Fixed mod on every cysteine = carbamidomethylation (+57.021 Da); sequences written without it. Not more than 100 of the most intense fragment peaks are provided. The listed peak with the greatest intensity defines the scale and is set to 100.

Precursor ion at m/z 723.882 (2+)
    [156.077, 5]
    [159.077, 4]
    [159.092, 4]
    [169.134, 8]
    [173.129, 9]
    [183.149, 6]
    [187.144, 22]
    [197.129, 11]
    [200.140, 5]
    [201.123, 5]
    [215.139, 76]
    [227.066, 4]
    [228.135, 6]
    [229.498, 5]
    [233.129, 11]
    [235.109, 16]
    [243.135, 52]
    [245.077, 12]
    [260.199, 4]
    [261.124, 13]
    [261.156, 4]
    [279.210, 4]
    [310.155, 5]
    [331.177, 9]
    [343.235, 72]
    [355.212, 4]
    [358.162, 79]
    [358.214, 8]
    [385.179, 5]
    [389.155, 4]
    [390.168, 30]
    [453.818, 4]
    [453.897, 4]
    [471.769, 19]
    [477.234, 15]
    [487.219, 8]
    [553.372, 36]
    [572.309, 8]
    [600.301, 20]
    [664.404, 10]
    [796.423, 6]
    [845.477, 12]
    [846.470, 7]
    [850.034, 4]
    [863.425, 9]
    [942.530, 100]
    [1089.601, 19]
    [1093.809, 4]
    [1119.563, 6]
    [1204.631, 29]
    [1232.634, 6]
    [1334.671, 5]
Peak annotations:
y3 +PVK: 343.24
y5 +PI: 553.37
y7 +YE: 845.48
y8 +P: 942.53
y8++: 471.77
y9 +F: 1089.60
y10 +D: 1204.63
b2 +LE: 243.14
b3 +D: 358.16
y6-H2O: 664.40
b4-H2O: 487.22
a2: 215.14
internal PV-CO: 169.13
internal PV: 197.13
internal ED-H2O: 227.07
internal PY-CO: 233.13
internal ED: 245.08
internal PY: 261.12
internal PYE: 390.17
internal PYEPI: 600.30
Putative peptide: LEDFPYEPIPVK (99%)
Modifications: none | Formula: C70H103N13O20 | Theoretical neutral mass: 1445.7442 Da | Matched intensity: 75% | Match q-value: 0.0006 | Neutral mass: 1445.749 Da | Order not shown by the fragments: L1-E2, Y6-E7, P8-I9, P10-K12

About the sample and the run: Conditions of this sample: organism: Plasmodium falciparum; strain: NF54; extract: streptavidin pull-down of biotinylated proteins; method: nanoLC-MS/MS Orbitrap Exploris 480 DDA positive mode. Enzyme: trypsin. Fragmentation by HCD.